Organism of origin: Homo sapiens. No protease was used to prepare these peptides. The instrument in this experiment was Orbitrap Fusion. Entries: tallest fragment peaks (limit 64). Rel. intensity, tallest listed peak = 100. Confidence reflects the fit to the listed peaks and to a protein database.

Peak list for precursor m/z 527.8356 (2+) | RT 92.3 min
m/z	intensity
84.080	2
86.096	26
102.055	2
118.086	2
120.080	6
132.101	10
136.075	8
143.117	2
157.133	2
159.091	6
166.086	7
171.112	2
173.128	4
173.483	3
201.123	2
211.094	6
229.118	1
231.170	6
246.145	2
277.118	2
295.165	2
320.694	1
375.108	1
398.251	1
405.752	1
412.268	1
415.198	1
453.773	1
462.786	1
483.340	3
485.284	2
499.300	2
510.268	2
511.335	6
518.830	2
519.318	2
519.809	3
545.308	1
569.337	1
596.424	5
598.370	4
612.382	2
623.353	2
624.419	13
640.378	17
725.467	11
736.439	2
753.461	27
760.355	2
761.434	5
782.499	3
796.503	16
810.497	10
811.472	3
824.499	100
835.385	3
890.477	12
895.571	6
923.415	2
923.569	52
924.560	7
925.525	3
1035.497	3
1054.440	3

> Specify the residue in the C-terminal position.
It is leucine or isoleucine (L/I).

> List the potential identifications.
RLQELLAVL
Estimated confidence: 98%
Lower-ranked matches: none close

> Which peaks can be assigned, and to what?
b(7) at 824.499, b(8) at 923.569, b(6) at 753.461, immonium L/I at 86.096, b(5) at 640.378, a(7) at 796.503, a(6) at 725.467, y(1) at 132.101, a(8) at 895.571, y(2) at 231.170, int(AV) at 171.112, int(AV-CO) at 143.117, parent-NH3 2+ at 519.318, immonium E at 102.055, a(5) at 612.382, b(4)-NH3 at 510.268, parent-H2O 2+ at 518.830, b(6)-NH3 at 736.439, b(5)-NH3 at 623.353, b(5) 2+ at 320.694, b(3) at 398.251, b(8)-NH3 2+ at 453.773
Looks chimeric with: RLAAVLWNL, charge 2, m/z 528.32; its peaks: y(2) at 246.145, b(4) at 412.268, b(5) at 511.335, y(4) at 545.308, b(6) at 624.419, b(7) at 810.497